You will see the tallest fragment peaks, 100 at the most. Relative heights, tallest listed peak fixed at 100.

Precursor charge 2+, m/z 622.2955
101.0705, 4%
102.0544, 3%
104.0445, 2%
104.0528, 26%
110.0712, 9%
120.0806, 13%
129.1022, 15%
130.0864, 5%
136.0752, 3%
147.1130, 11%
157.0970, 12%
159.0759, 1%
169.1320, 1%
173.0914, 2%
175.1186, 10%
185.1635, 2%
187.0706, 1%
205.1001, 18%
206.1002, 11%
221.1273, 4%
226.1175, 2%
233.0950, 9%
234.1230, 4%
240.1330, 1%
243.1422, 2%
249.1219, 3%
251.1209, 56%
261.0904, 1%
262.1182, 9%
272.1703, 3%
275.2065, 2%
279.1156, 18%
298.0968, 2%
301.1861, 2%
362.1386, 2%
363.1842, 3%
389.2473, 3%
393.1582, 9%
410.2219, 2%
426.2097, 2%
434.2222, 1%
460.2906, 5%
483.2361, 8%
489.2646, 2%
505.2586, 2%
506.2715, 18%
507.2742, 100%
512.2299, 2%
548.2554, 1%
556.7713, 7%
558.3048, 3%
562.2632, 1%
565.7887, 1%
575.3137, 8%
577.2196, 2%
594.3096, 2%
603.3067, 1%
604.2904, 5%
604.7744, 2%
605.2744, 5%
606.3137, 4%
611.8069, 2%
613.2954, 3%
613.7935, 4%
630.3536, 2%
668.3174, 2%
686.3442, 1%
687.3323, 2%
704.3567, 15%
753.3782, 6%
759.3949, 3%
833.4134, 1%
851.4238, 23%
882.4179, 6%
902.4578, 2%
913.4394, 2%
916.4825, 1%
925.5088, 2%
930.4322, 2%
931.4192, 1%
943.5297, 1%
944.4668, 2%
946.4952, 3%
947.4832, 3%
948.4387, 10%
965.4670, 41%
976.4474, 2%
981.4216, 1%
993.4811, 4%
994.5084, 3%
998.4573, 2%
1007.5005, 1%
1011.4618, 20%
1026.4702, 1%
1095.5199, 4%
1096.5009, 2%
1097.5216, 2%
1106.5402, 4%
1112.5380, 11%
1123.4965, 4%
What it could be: {"MFNFEDANKK": "99%"}
Mods: none | Molecular formula: C55H82N14O17S | Calculated monoisotopic mass: 1242.5703 Da | Precursor error: +4.9 ppm | Explained intensity: 46% | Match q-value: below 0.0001 | Residues the ladder does not order: none
Ions assigned: y1 147.11, y2 275.21, y3 389.25, y4 460.29, y5 575.31, y6 704.36, y7 851.42, y8 965.47, y8^2 483.24, y9 1112.54, y9^2 556.77, b2 279.12, b3 393.16, y1-H2O 129.10, y1-NH3 130.09, y6-H2O 686.34, y6-NH3 687.33, y7-H2O 833.41, y8-NH3 948.44, y9-NH3^2 548.26, a2 251.12, int(DA-CO) 159.08, int(DA) 187.07, int(FN-CO) 234.12, int(FN) 262.12, immonium E 102.05, immonium M 104.05, immonium F 120.08
Probably co-isolated: TMEEFTAASEK (2+), giving b2 233.10, b3 362.14, y3 363.18, y4 434.22, y5 505.26, y7 753.38, y8 882.42, y9 1011.46

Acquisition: The protein sample was treated with trypsin for digestion. Instrument: Orbitrap Exploris 480 (fragmentation by HCD).